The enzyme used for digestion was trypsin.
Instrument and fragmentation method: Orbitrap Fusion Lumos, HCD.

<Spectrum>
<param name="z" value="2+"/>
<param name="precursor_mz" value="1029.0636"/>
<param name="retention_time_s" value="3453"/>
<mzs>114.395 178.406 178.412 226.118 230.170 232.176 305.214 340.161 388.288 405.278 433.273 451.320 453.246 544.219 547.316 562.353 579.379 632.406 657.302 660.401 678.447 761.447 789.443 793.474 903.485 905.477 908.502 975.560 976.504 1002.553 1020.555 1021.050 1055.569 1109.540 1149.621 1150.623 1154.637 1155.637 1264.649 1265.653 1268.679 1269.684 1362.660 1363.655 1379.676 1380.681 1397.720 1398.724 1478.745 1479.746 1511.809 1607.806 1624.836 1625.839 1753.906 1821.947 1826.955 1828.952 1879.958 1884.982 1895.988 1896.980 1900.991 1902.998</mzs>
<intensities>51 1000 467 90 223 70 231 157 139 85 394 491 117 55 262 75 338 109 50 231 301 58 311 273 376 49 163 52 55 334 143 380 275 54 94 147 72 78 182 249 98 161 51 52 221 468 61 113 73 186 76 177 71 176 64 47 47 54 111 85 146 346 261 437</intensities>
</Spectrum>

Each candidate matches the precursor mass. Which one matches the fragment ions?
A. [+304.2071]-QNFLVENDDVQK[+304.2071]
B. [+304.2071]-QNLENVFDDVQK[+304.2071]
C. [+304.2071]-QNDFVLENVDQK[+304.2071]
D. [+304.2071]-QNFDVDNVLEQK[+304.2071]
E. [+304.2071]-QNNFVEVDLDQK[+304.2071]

Result: B, [+304.2071]-QNLENVFDDVQK[+304.2071].

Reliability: confident, 99%
Peak annotations: whole tag (305.21); a_1 (405.28); b_1 (433.27); y_1 (451.32); b_2 (547.32); y_2-17 (562.35); y_2 (579.38); a_3 (632.41); b_3 (660.40); y_3 (678.45); a_4 (761.45); b_4 (789.44); y_4 (793.47); b_5 (903.49); y_5 (908.50); b_6 (1002.55); precursor-17^2 (1020.56); y_6 (1055.57); b_7 (1149.62); y_7 (1154.64); y_7 iso1 (1155.64); b_8 (1264.65); b_8 iso1 (1265.65); y_8 (1268.68); b_9-17 (1362.66); b_9-17 iso1 (1363.66); b_9 (1379.68); y_9 (1397.72); b_10 (1478.75); y_11 (1624.84)